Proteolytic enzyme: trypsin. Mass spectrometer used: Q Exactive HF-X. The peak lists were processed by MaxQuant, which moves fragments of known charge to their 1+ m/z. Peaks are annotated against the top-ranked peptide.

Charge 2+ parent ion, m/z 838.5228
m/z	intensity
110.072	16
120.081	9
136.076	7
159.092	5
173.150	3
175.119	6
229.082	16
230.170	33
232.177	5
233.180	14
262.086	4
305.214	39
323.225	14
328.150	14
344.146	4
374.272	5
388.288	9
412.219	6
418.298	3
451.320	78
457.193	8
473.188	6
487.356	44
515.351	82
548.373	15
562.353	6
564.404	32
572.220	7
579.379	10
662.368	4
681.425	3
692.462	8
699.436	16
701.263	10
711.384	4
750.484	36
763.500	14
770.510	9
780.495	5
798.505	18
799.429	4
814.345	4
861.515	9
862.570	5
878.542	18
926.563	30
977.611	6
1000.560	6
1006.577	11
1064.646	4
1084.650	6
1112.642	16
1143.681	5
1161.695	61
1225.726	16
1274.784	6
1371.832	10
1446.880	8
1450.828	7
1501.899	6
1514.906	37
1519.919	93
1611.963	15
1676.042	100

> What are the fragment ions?
451.320 = y1, 564.404 = y2, 750.484 = y3, 878.542 = y4, 977.611 = y5, 1064.646 = y6, 1161.695 = y7, 1274.784 = y8, 515.351 = b2, 699.436 = b4, 798.505 = b5, 926.563 = b6, 1112.642 = b7, 1225.726 = b8, 861.515 = y4-NH3, 1143.681 = y7-H2O, 681.425 = b4-H2O, 780.495 = b5-H2O, 374.272 = a1, 487.356 = a2, 770.510 = a5, 1084.650 = a7, 1676.042 = p, 412.219 = PSVQ internal, 711.384 = PSVQWL internal, 159.092 = immonium W, 305.214 = whole tag

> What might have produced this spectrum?
[TMTpro]-PLPSVQWLK[TMTpro] - almost certain